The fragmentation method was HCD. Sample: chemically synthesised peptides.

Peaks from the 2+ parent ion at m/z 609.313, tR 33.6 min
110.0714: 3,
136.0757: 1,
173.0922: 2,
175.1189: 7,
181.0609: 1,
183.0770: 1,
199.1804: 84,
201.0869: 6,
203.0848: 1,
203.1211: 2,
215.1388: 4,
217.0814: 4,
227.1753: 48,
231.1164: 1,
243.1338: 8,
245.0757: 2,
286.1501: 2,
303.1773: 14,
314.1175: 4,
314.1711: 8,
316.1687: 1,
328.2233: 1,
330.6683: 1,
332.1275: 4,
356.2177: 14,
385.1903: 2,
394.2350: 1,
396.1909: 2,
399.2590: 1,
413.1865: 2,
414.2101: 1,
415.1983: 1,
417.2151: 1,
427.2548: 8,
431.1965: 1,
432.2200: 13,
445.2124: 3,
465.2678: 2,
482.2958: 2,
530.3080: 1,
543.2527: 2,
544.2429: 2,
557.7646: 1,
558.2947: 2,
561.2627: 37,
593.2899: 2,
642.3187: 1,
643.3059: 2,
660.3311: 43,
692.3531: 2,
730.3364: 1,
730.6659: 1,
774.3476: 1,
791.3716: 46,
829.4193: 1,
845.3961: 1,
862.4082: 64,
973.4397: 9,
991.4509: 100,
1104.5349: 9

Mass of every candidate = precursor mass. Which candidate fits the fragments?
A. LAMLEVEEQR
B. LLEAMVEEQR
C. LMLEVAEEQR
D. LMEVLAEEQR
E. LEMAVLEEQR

Best fit: B
Matched b and y fragment ions: 9 for A, 15 for B, 5 for C, 5 for D and 7 for E.

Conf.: 99%
Labelled peaks: 175.1189 (y1) | 303.1773 (y2) | 432.2200 (y3) | 561.2627 (y4) | 660.3311 (y5) | 330.6683 (y5^2) | 791.3716 (y6) | 396.1909 (y6^2) | 862.4082 (y7) | 991.4509 (y8) | 1104.5349 (y9) | 227.1753 (b2) | 356.2177 (b3) | 427.2548 (b4) | 558.2947 (b5) | 286.1501 (y2-17) | 414.2101 (y3-18) | 543.2527 (y4-18) | 642.3187 (y5-18) | 643.3059 (y5-17) | 774.3476 (y6-17) | 973.4397 (y8-18) | 199.1804 (a2) | 328.2233 (a3) | 399.2590 (a4) | 173.0922 (int(EA-28)) | 183.0770 (int(EA-18)) | 201.0869 (int(EA)) | 203.0848 (int(AM)) | 203.1211 (int(MV-28)) | 215.1388 (int(LE-28)) | 231.1164 (int(MV)) | 243.1338 (int(LE)) | 314.1175 (int(EAM-18)) | 314.1711 (int(LEA)) | 332.1275 (int(EAM)) | 431.1965 (int(EAMV)) | 445.2124 (int(LEAM))